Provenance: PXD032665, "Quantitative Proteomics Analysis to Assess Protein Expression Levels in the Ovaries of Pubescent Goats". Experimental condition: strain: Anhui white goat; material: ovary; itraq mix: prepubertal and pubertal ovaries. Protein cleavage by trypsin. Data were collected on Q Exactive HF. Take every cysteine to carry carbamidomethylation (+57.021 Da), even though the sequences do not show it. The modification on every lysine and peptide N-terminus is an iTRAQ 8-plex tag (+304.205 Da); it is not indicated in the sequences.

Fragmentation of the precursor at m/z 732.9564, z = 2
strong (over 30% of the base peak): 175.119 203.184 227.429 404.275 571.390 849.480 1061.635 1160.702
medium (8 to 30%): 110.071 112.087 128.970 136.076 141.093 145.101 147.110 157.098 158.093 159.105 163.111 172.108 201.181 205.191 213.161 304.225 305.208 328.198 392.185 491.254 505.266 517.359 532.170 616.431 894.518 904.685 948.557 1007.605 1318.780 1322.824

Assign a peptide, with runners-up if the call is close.
1. VLVYDLLLGR (confidence 0.99)

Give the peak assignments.
immonium R-NH3 112.09; immonium Y 136.08; y1-NH3 158.09; y1 175.12; LV internal 213.16; y3-NH3 328.20; b1 404.28; YDLL internal 505.27; b2 517.36; y5 571.39; b3 616.43; y7 849.48; b5 894.52; y8 948.56; b6 1007.61; y9 1061.64

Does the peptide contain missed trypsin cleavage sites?
None present.

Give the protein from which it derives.
28S rRNA (cytosine-C(5))-methyltransferase (NSUN5, A0A8C2RZX4), residues 73 to 82.